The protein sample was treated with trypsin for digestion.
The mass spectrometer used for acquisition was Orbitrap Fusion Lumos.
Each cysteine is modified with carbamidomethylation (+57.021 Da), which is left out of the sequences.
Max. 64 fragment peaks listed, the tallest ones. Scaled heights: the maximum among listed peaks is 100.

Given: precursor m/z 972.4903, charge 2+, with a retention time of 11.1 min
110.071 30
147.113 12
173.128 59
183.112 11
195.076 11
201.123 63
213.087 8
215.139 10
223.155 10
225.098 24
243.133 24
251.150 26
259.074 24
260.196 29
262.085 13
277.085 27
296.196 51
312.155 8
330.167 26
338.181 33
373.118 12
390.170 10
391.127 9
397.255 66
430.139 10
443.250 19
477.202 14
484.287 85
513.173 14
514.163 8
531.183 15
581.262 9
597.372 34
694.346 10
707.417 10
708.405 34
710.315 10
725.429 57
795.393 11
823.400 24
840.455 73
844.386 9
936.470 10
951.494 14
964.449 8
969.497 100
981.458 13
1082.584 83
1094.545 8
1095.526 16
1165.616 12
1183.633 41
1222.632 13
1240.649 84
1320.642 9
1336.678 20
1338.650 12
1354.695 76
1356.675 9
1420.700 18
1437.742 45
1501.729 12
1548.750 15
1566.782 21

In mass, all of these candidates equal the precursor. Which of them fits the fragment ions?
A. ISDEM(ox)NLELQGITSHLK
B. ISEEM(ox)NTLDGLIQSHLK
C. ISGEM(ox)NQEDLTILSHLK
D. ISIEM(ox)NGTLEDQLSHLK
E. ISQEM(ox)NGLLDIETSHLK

D, i.e. ISIEM(ox)NGTLEDQLSHLK. Ion types: b and y; matched: 5 for A, 7 for B, 6 for C, 15 for D and 5 for E.

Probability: 99%
Assignments: y1 (147.113) | y2 (260.196) | y3 (397.255) | y4 (484.287) | y5 (597.372) | y6 (725.429) | y7 (840.455) | y8 (969.497) | y9 (1082.584) | y10 (1183.633) | y11 (1240.649) | y12 (1354.695) | y13 (1501.729) | b2 (201.123) | b4 (443.250) | y6-18 (707.417) | y6-17 (708.405) | y8-18 (951.494) | y10-18 (1165.616) | y11-18 (1222.632) | y12-18 (1336.678) | y14-64 (1566.782) | b2-18 (183.112) | b3-18 (296.196) | b8-18 (844.386) | a2 (173.128) | internal-TL (215.139) | internal-HL-28 (223.155) | internal-SH (225.098) | internal-IE (243.133) | internal-HL (251.150) | internal-EM(ox)-18 (259.074) | internal-M(ox)N (262.085) | internal-EM(ox) (277.085) | internal-SIE-18 (312.155) | internal-SIE (330.167) | internal-LSH (338.181) | internal-EM(ox)N-18 (373.118) | internal-IEM(ox) (390.170) | internal-EM(ox)N (391.127) | internal-SIEM(ox) (477.202) | Imm-H (110.071)